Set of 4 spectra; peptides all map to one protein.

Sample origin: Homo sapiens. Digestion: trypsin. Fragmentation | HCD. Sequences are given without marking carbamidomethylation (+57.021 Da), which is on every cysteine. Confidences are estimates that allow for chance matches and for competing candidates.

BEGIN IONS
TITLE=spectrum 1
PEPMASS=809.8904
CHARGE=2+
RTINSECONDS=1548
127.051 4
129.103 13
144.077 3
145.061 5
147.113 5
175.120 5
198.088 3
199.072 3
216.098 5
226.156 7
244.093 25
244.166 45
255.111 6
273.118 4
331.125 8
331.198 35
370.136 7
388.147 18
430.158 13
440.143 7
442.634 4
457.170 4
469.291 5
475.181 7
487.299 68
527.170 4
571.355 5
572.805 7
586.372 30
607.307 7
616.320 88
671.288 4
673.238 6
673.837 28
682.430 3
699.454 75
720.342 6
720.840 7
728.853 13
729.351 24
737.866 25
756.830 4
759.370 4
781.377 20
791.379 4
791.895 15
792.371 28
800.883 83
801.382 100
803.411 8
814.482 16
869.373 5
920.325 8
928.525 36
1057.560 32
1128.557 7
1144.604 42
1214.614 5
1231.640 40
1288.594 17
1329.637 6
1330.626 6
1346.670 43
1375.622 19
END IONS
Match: GSQDSSENDLVRSPK
Match confidence: 99%
Annotated peaks: {"127.051": "b2-H2O", "129.103": "y1-H2O", "145.061": "b2", "147.113": "y1", "198.088": "int SQ-H2O", "216.098": "int SQ", "226.156": "y2-H2O", "244.093": "int QD", "244.166": "y2", "255.111": "b3-H2O", "273.118": "b3", "331.125": "int SQD", "331.198": "y3", "370.136": "b4-H2O", "388.147": "b4", "457.170": "b5-H2O", "469.291": "y4-H2O", "475.181": "b5", "487.299": "y4", "572.805": "y10(2+)", "586.372": "y5", "607.307": "y11-H2O(2+)", "616.320": "y11(2+)", "673.238": "b7-H2O", "673.837": "y12(2+)", "682.430": "y6-NH3", "699.454": "y6", "728.853": "y13-H2O(2+)", "729.351": "y13-NH3(2+)", "737.866": "y13(2+)", "781.377": "y14(2+)", "800.883": "precursor-H2O(2+)", "801.382": "precursor-NH3(2+)", "814.482": "y7", "920.325": "b9", "928.525": "y8", "1057.560": "y9", "1144.604": "y10", "1214.614": "y11-NH3", "1231.640": "y11", "1288.594": "b12", "1329.637": "y12-NH3", "1346.670": "y12", "1375.622": "b13"}

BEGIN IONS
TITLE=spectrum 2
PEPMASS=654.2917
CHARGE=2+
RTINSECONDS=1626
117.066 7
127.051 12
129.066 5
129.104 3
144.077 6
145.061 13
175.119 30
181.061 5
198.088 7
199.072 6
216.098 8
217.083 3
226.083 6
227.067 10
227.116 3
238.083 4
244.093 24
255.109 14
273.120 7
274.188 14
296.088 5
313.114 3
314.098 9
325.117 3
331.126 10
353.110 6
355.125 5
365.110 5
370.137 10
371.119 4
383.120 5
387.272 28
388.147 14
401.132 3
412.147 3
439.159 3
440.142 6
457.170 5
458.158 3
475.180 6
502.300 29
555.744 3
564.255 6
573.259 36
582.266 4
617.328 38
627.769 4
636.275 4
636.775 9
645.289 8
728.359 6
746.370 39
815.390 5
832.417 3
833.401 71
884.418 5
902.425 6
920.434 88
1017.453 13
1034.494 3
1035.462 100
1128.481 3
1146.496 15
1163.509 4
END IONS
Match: GSQDSSEN(+0.98)DLVR
Match confidence: 99%
Annotated peaks: {"117.066": "a2", "127.051": "b2-H2O", "145.061": "b2", "175.119": "y1", "198.088": "int SQ-H2O", "199.072": "int SE-H2O", "216.098": "int SQ", "217.083": "int SE", "244.093": "int QD", "255.109": "b3-H2O", "273.120": "b3", "274.188": "y2", "313.114": "int SQD-H2O", "331.126": "int SQD", "370.137": "b4-H2O", "371.119": "b4-NH3", "387.272": "y3", "388.147": "b4", "457.170": "b5-H2O", "475.180": "b5", "502.300": "y4", "573.259": "y10-H2O(2+)", "582.266": "y10(2+)", "617.328": "y5", "645.289": "precursor-H2O(2+)", "728.359": "y6-H2O", "746.370": "y6", "815.390": "y7-H2O", "833.401": "y7", "902.425": "y8-H2O", "920.434": "y8", "1017.453": "y9-H2O", "1035.462": "y9", "1146.496": "y10-NH3"}

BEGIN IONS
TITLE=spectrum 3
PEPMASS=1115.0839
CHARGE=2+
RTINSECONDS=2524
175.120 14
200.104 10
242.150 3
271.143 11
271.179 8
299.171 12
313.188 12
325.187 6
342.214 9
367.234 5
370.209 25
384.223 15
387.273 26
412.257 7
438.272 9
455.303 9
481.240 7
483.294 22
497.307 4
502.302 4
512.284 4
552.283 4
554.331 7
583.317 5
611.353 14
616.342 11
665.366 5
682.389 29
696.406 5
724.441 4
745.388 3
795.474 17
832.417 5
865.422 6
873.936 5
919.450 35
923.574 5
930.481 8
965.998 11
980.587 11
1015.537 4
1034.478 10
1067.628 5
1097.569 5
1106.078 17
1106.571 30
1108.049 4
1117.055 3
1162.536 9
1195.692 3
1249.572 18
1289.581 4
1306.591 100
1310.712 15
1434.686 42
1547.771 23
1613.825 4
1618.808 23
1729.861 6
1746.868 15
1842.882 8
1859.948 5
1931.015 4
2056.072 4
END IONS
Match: AGAVALQALKGSQDSSENDLVR
Match confidence: 99%
Annotated peaks: {"175.120": "y1", "200.104": "b3", "242.150": "int LQ", "271.179": "a4", "299.171": "b4", "313.188": "int ALQ", "342.214": "a5", "370.209": "b5", "384.223": "int ALQA", "387.273": "y3", "412.257": "int VALQ", "483.294": "b6", "502.302": "y4", "611.353": "b7", "616.342": "y5", "665.366": "b8-NH3", "682.389": "b8", "745.388": "y6", "795.474": "b9", "832.417": "y7", "865.422": "y16-NH3(2+)", "873.936": "y16(2+)", "919.450": "y8", "923.574": "b10", "930.481": "y17(2+)", "965.998": "y18(2+)", "980.587": "b11", "1015.537": "y19(2+)", "1034.478": "y9", "1067.628": "b12", "1106.078": "precursor-H2O(2+)", "1106.571": "precursor-NH3(2+)", "1162.536": "y10", "1195.692": "b13", "1249.572": "y11", "1306.591": "y12", "1310.712": "b14", "1434.686": "y13", "1547.771": "y14", "1613.825": "b17", "1618.808": "y15", "1746.868": "y16", "1842.882": "b19", "1859.948": "y17"}

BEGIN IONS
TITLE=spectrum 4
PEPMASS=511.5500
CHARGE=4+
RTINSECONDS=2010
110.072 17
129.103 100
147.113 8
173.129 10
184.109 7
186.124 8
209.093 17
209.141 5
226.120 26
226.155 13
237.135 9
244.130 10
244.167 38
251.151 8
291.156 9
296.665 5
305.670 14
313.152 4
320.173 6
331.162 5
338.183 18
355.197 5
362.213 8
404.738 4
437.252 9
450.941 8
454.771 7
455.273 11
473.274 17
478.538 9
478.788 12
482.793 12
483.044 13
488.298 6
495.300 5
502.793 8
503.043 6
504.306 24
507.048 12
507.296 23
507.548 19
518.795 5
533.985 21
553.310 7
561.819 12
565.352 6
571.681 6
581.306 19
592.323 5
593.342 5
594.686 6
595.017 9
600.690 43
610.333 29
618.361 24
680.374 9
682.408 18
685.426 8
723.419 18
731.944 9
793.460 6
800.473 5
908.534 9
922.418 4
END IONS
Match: DKSIHVKLDVGKLHTQPK
Match confidence: 99%
Annotated peaks: {"110.072": "imm H", "129.103": "y1-H2O", "147.113": "y1", "186.124": "int GK", "209.141": "int HV-CO", "226.120": "b2-H2O", "226.155": "y2-H2O", "237.135": "int HV", "244.130": "b2", "244.167": "y2", "251.151": "int IH", "291.156": "b5(2+)", "296.665": "y5-H2O(2+)", "305.670": "y5(2+)", "313.152": "b3-H2O", "320.173": "int SIH-H2O", "331.162": "b3", "338.183": "int SIH", "355.197": "y3-NH3", "362.213": "y6(2+)", "404.738": "b7(2+)", "437.252": "int SIHV", "454.771": "y8(2+)", "455.273": "y12(3+)", "473.274": "y4", "482.793": "y17(4+)", "483.044": "y17(4+)+i", "488.298": "y13(3+)", "495.300": "y9-H2O(2+)", "504.306": "y9(2+)", "507.048": "precursor-H2O(4+)", "507.296": "precursor-NH3(4+)", "507.548": "precursor-NH3(4+)+i", "518.795": "b9(2+)", "533.985": "y14(3+)", "553.310": "y10-NH3(2+)", "561.819": "y10(2+)", "571.681": "y15(3+)", "581.306": "b5", "592.323": "y5-H2O", "600.690": "y16(3+)", "610.333": "y5", "618.361": "y11(2+)", "680.374": "b6", "682.408": "y12(2+)", "723.419": "y6", "731.944": "y13(2+)", "800.473": "y14(2+)", "908.534": "y8"}

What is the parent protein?
Villin-like protein (VILL, O15195).

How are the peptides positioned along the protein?
DKSIHVKLDVGKLHTQPK (361-378), AGAVALQALKGSQDSSENDLVR (751-772), GSQDSSENDLVR (761-772), GSQDSSENDLVRSPK (761-775).

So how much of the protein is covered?
Together they cover 43 out of 856 residues (5%).